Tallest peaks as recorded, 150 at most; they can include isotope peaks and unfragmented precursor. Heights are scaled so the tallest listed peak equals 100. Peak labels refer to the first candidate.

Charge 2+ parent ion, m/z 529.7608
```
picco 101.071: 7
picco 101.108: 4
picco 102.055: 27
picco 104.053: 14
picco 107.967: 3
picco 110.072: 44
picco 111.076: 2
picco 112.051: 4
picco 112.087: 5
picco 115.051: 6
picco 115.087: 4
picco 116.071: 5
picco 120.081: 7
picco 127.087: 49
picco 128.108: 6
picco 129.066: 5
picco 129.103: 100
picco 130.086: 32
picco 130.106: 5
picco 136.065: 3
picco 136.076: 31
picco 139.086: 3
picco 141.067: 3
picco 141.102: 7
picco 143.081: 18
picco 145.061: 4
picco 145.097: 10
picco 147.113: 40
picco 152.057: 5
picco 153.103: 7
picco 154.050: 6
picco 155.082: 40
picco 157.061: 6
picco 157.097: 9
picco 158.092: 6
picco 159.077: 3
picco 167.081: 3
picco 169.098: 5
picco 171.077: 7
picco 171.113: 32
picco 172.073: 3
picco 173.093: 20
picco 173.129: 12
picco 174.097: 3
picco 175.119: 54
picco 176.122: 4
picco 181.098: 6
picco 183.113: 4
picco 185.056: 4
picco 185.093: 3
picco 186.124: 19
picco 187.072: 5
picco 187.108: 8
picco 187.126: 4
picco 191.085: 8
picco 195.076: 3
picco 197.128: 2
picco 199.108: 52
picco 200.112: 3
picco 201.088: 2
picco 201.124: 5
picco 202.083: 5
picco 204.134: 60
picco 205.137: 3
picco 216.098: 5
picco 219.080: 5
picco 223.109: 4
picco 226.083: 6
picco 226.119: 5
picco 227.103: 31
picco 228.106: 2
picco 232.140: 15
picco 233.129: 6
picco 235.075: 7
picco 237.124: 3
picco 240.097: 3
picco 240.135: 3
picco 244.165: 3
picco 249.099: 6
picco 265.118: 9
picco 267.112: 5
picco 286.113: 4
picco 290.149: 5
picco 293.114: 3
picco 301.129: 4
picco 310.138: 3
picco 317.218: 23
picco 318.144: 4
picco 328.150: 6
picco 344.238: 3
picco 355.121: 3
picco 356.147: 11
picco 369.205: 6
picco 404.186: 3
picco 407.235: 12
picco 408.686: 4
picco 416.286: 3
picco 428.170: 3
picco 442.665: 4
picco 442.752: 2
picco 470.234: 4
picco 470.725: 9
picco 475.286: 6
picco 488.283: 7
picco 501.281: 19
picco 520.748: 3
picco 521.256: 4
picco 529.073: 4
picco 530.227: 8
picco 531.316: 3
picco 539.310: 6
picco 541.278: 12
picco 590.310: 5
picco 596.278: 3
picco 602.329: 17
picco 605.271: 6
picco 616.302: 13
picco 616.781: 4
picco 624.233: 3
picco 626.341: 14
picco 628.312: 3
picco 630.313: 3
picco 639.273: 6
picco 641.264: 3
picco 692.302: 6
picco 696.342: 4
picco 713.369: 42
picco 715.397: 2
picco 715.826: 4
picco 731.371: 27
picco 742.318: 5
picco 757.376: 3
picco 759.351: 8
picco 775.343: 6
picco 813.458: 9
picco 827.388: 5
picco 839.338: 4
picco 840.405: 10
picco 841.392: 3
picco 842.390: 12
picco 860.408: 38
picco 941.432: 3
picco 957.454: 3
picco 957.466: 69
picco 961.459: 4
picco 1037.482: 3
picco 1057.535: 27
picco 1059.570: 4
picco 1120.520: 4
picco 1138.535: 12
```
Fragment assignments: y1-H2O+ (129.103) | y9+ (957.466) | y2+ (204.134) | b2+ (199.108) | y1+ (147.113) | y8+ (860.408) | a2+ (171.113) | y1-NH3+ (130.086) | E immonium (102.055) | y7+ (731.371) | y3+ (317.218) | y2-H2O+ (186.124) | y6+ (602.329) | internal-PEE (356.147) | y9-NH3++ (470.725) | y2-NH3+ (187.108) | y5+ (488.283) | b3+ (328.150) | b2-H2O+ (181.098) | y1-H2O+ iso1 (130.106) | K immonium (101.108) | y9-H2O++ (470.234) | internal-NGN (286.113) | y2-H2O+ iso1 (187.126) | y2+ iso1 (205.137) | b3-H2O+ (310.138) | b2+ iso1 (200.112)
Best candidate: TPEENGNLGK
Estimated probability: 99%
Chemical formula: C43H71N13O18; Calculated monoisotopic mass: 1057.5040 Da; Precursor error: +2.9 ppm; Share of listed intensity explained: 39%; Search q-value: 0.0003; Precursor neutral mass: 1057.507 Da; Stretches of unproven order: G6-N7

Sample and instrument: In terms of species, the sample is from Homo sapiens. Sample details: strain: HCT116 RAD21-mAID-mClover OsTIR1; material: chromatin-bound protein immunoprecipitate. The peptides come from proteins digested with trypsin. Spectra were acquired on Q Exactive. Charge deconvolution was applied to those fragments whose charge was readable.